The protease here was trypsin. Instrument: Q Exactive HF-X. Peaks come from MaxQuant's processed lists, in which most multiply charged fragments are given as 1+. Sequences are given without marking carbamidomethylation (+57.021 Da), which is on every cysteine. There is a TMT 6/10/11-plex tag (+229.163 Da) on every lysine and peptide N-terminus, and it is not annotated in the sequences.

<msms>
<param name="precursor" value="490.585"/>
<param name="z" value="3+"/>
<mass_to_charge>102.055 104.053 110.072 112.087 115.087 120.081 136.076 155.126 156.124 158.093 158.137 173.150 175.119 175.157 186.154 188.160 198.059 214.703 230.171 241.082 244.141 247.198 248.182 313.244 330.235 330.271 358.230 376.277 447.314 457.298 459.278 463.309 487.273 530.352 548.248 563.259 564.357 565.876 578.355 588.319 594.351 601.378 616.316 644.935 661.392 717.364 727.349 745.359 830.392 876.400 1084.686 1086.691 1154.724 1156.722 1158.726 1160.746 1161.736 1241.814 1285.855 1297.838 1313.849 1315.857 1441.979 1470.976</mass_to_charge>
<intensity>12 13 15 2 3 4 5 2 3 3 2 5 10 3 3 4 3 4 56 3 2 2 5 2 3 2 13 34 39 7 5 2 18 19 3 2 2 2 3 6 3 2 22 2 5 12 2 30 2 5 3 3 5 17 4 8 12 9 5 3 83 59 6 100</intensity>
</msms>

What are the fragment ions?
376.277 (y1+), 447.314 (y2+), 594.351 (y3+), 358.230 (b1+), 487.273 (b2+), 616.316 (b3+), 745.359 (b4+), 876.400 (b5+), 530.352 (y3-CH4SO+), 661.392 (y4-CH4SO+), 548.248 (y7-NH3++), 727.349 (b4-H2O+), 330.235 (a1+), 459.278 (a2+), 588.319 (a3+), 717.364 (a4+), 102.055 (imm(E)), 104.053 (imm(M)), 230.171 (whole tag)

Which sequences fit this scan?
QEEEMM[Oxidation]AK, probability 95%

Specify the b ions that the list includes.
b1, b2, b3, b4 and b5.